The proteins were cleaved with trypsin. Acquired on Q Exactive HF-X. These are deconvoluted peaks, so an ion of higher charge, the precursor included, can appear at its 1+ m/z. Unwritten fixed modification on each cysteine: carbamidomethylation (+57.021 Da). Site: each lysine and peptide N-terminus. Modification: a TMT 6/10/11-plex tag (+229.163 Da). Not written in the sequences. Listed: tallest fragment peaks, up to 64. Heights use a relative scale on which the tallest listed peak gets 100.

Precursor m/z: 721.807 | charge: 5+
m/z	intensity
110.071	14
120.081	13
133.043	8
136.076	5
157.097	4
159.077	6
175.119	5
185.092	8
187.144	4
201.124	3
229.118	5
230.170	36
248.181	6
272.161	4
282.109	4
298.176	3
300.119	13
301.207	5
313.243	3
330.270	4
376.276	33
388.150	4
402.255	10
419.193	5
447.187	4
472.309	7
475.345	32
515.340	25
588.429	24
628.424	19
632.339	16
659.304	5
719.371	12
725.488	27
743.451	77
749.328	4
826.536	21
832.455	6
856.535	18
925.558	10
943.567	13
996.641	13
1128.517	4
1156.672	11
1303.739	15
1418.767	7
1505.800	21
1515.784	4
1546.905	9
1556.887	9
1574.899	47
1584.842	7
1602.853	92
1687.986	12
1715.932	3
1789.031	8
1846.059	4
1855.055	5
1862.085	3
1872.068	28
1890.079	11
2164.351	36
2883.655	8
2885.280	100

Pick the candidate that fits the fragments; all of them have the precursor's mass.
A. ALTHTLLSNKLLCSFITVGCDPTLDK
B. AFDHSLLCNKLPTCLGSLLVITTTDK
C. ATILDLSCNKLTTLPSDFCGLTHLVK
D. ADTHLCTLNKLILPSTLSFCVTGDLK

Choice C, ATILDLSCNKLTTLPSDFCGLTHLVK.

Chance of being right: 99%
Labelled peaks: 110.071 imm(H), 120.081 imm(F), 133.043 imm(C(cam)), 157.097 int PS-CO, 185.092 int PS, 201.124 int LS, 229.118 int LD, 230.170 cleaved tag, 272.161 int GLT, 282.109 int PSD-H2O, 298.176 int LPS, 300.119 int PSD, 301.207 b(1), 376.276 y(1), 402.255 b(2), 447.187 int PSDF, 472.309 int NK, 475.345 y(2), 515.340 b(3), 588.429 y(3), 628.424 b(4), 632.339 int CNK, 719.371 int SCNK, 725.488 y(4), 743.451 b(5), 826.536 y(5), 856.535 b(6), 925.558 b(7)-H2O, 943.567 b(7), 996.641 y(7), 1156.672 y(8), 1303.739 y(9), 1418.767 y(10), 1505.800 y(11), 1546.905 a(10), 1556.887 b(10)-H2O, 1574.899 b(10), 1584.842 y(12)-H2O, 1602.853 y(12), 1687.986 b(11), 1715.932 y(13), 1789.031 b(12), 1862.085 a(13), 1872.068 b(13)-H2O, 1890.079 b(13)